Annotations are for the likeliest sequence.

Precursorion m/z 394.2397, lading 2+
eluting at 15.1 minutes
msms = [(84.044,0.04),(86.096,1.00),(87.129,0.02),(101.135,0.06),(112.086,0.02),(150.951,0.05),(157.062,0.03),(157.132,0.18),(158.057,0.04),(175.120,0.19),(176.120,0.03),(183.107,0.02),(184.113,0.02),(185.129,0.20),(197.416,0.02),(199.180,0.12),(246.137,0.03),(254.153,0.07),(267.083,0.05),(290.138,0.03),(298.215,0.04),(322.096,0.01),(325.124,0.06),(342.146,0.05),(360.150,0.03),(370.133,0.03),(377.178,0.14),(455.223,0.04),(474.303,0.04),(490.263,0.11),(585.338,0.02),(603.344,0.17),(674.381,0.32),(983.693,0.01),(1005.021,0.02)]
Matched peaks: y1 +R (175.120), y4 +DIS (490.263), y5 +L (603.344), y6 +A (674.381), b2 +IA (185.129), b3 +L (298.215), y5-H2O (585.338), a2 (157.132), immonium L/I (86.096), immonium R-NH3 (112.086)
Peptide candidates:
- IALDISR [low, 40%]
- LALDLSR [low, 40%]
- ALLSLDR [very low, 5%]
Measured neutral mass: 786.465 Da

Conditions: Material from Saprospira sp. CCB-QB6 was analysed. Sample conditions: strain: CCB-QB6; material: culture supernatant (secreted proteins); medium: high-nutrient; time: 9 h. Digestion was done with trypsin. Run on 6550 iFunnel Q-TOF LC/MS, fragmented with CID.